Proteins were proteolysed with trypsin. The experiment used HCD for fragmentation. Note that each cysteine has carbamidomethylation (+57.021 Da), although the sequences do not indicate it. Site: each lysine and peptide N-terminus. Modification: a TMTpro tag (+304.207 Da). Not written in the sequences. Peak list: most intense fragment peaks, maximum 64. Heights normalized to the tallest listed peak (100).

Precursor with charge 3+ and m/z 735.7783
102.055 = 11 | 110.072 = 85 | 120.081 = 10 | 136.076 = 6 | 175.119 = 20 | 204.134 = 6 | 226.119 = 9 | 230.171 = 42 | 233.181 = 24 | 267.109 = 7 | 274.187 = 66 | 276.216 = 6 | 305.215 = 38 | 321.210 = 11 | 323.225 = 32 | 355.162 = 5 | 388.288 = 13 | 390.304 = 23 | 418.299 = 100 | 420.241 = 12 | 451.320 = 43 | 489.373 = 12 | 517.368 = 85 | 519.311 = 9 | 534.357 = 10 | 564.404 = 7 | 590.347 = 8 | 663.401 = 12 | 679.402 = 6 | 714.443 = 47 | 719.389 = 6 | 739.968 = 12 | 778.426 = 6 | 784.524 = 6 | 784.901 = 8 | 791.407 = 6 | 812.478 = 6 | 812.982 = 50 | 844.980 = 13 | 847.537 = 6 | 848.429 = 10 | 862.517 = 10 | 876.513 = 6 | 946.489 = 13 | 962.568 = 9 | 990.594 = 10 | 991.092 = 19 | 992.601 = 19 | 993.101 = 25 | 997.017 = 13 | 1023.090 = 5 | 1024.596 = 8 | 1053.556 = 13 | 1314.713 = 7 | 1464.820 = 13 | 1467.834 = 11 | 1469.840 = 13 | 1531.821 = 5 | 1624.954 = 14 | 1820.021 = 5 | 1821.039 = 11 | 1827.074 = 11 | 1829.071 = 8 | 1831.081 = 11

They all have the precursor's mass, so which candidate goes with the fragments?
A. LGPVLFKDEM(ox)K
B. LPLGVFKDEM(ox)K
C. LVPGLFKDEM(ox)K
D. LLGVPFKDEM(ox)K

C

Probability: 95%
Peak labels: 418.299 [b1+], 517.368 [b2+], 812.982 [y9-CH4SO++], 714.443 [precursor-CH4SO+++], 451.320 [y1+], 305.215 [tag ion], 390.304 [a1+], 1624.954 [y9-CH4SO+], 844.980 [y9++], 739.968 [b8++], 489.373 [a2+], 663.401 [y3-CH4SO+], 102.055 [imm. E], 120.081 [imm. F], 534.357 [y2-CH4SO+], 962.568 [int(PGLFKD)], 778.426 [y4-CH4SO+], 784.524 [b5+], 847.537 [int(PGLFK)]